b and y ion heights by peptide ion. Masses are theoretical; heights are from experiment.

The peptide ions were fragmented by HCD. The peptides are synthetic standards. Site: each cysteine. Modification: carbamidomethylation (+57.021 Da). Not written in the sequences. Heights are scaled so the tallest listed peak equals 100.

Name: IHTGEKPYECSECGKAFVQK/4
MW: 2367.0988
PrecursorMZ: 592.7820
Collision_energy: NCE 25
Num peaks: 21
147.113 5 y1
251.150 28 b2
275.171 1 y2
352.198 4 b3
469.250 5 y8(2+)
568.257 8 y14(3+)
592.927 22 b15(3+)
610.955 1 y15(3+)
653.969 1 y16(3+)
657.302 4 y11(2+)
665.629 3 b17(3+)
666.357 1 b6
672.977 15 y17(3+)
698.652 3 b18(3+)
706.659 100 y18(3+)
716.314 4 b12(2+)
721.824 3 y12(2+)
752.346 4 y19(3+)
803.355 3 y13(2+)
851.882 11 y14(2+)
1047.475 3 b18(2+)

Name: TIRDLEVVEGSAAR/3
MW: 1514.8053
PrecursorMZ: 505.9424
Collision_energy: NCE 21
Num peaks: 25
175.119 3 y1
202.616 2 y4(2+)
215.139 2 b2
246.156 7 y2
295.648 7 y6(2+)
317.193 7 y3
345.182 25 y7(2+)
364.701 9 b6(2+)
394.717 4 y8(2+)
404.225 12 y4
414.235 31 b7(2+)
461.247 95 y5
463.769 26 b8(2+)
528.290 19 b9(2+)
556.801 3 b10(2+)
590.289 100 y6
599.351 3 b5
600.317 1 b11(2+)
651.344 3 y12(2+)
671.354 2 b13(2+)
689.358 25 y7
728.394 40 b6
788.426 3 y8
827.462 87 b7
926.531 21 b8

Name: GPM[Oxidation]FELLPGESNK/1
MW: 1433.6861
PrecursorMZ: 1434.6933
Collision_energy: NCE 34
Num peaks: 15
155.081 2 b2
261.156 3 y2
302.117 5 b3
348.188 8 y3
449.185 4 b4
477.230 2 y4
534.252 6 y5
578.228 7 b5
631.305 100 y6
691.312 10 b6
744.389 14 y7
804.396 4 b7
857.473 3 y8
986.515 1 y9
1133.584 1 y10

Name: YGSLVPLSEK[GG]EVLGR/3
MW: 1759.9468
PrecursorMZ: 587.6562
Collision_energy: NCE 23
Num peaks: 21
221.092 11 b2
232.140 5 y2
308.124 6 b3
345.224 4 y3
408.240 2 y6(2+)
421.208 5 b4
444.293 3 y4
472.762 1 y7(2+)
516.278 5 y8(2+)
520.277 13 b5
572.820 1 y9(2+)
573.336 5 y5
621.346 100 y10(2+)
670.880 26 y11(2+)
727.422 8 y12(2+)
730.413 1 b7
770.938 22 y13(2+)
799.449 22 y14(2+)
815.473 2 y6
1031.548 3 y8
1241.685 4 y10

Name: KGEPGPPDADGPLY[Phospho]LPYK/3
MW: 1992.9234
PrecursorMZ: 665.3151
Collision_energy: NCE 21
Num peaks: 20
147.113 4 y1
315.166 28 b3
407.229 15 y3
469.241 7 b5
482.722 5 b10(2+)
487.243 100 y7(2+)
511.233 27 b11(2+)
515.754 53 y8(2+)
520.313 19 y4
573.268 15 y9(2+)
737.816 12 b14(2+)
763.343 39 y5
778.373 13 b8
840.389 25 y15(2+)
849.410 17 b9
876.427 16 y6
964.437 27 b10
973.479 32 y7
1021.458 39 b11
1030.501 7 y8

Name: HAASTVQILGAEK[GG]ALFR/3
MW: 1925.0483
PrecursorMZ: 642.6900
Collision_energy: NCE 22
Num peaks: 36
175.119 12 y1
209.103 16 b2
284.148 3 b6(2+)
322.187 22 y2
348.177 24 b7(2+)
404.719 59 b8(2+)
435.271 11 y3
439.248 4 y6(2+)
461.261 29 b9(2+)
474.767 10 y7(2+)
489.772 28 b10(2+)
503.277 28 y8(2+)
506.309 18 y4
525.291 8 b11(2+)
559.819 28 y9(2+)
567.289 17 b6
616.362 7 y10(2+)
680.391 4 y11(2+)
695.347 58 b7
710.881 8 b13(2+)
746.399 7 b14(2+)
748.446 12 y5
802.941 11 b15(2+)
808.431 59 b8
859.483 23 y15(2+)
876.476 8 b16(2+)
877.489 23 y6
895.002 8 y16(2+)
921.515 22 b9
948.526 20 y7
978.537 5 b10
1005.548 100 y8
1049.574 4 b11
1118.632 26 y9
1178.616 5 b12
1231.716 6 y10

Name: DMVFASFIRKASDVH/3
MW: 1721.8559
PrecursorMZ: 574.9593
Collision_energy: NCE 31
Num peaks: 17
156.077 67 y1
247.075 64 b2
255.145 26 y2
346.143 17 b3
370.172 1 y3
457.204 3 y4
463.264 1 y8(2+)
528.241 2 y5
536.799 2 y9(2+)
580.315 17 y10(2+)
615.833 40 y11(2+)
656.336 2 y6
689.367 100 y12(2+)
734.866 2 b13(2+)
738.902 47 y13(2+)
812.437 2 y7
1159.622 2 y10

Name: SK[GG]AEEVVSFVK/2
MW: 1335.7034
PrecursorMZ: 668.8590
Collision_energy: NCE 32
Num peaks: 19
147.113 11 y1
246.181 10 y2
330.177 19 b2
393.250 9 y3
401.214 14 b3
480.282 26 y4
530.257 3 b4
579.350 16 y5
625.343 8 y10(2+)
659.299 3 b5
678.419 11 y6
758.368 6 b6
807.461 17 y7
857.436 4 b7
936.504 35 y8
944.468 3 b8
1007.541 100 y9
1091.537 3 b9
1190.605 2 b10

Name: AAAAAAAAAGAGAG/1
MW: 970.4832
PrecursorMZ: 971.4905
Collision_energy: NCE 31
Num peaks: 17
143.081 1 b2
214.119 9 b3
275.135 1 y4
285.156 29 b4
332.156 3 y5
356.193 56 b5
403.194 4 y6
427.230 91 b6
474.231 4 y7
498.267 100 b7
545.268 2 y8
569.304 69 b8
616.305 1 y9
640.341 17 b9
697.363 27 b10
768.400 6 b11
825.421 7 b12

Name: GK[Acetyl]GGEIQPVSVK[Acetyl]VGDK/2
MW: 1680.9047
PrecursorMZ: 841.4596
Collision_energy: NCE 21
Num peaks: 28
147.113 3 y1
228.134 11 b2
285.156 5 b3
319.161 16 y3
342.177 2 b4
418.230 9 y4
471.220 13 b5
584.304 28 b6
588.335 14 y5
687.404 5 y6
712.362 56 b7
727.896 11 y14(2+)
774.436 23 y7
809.415 1 b8
812.949 2 y15(2+)
873.504 2 y8
908.484 15 b9
970.557 100 y9
995.516 3 b10
1094.584 8 b11
1098.615 42 y10
1211.699 20 y11
1264.690 6 b12
1340.742 3 y12
1363.758 9 b13
1397.763 5 y13
1454.785 15 y14
1535.806 2 b15

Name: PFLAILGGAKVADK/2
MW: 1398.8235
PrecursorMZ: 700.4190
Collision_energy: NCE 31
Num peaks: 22
147.113 38 y1
245.128 93 b2
262.140 7 y2
333.177 13 y3
358.213 74 b3
429.250 100 b4
432.245 14 y4
521.816 6 y11(2+)
542.334 55 b5
560.340 8 y5
578.358 19 y12(2+)
651.893 7 y13(2+)
655.418 14 b6
688.399 16 y7
745.420 99 y8
840.498 7 b9
858.504 91 y9
971.588 45 y10
1042.625 51 y11
1067.661 7 b11
1155.710 35 y12
1253.725 7 b13

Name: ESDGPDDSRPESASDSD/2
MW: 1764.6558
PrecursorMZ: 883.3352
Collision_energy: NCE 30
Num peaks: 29
134.045 12 y1
217.082 9 b2
221.077 100 y2
332.109 11 b3
336.104 23 y3
423.136 34 y4
494.173 18 y5
581.205 22 y6
601.210 8 b6
672.271 10 b13(2+)
689.274 58 y13(2+)
715.787 16 b14(2+)
717.784 28 y14(2+)
773.300 25 b15(2+)
775.298 15 y15(2+)
807.300 75 y8
816.816 14 b16(2+)
959.370 57 b9
963.401 31 y9
1050.433 80 y10
1165.460 43 y11
1185.465 20 b11
1272.497 15 b12
1280.487 20 y12
1343.535 31 b13
1377.540 45 y13
1430.567 21 b14
1434.562 37 y14
1545.594 10 b15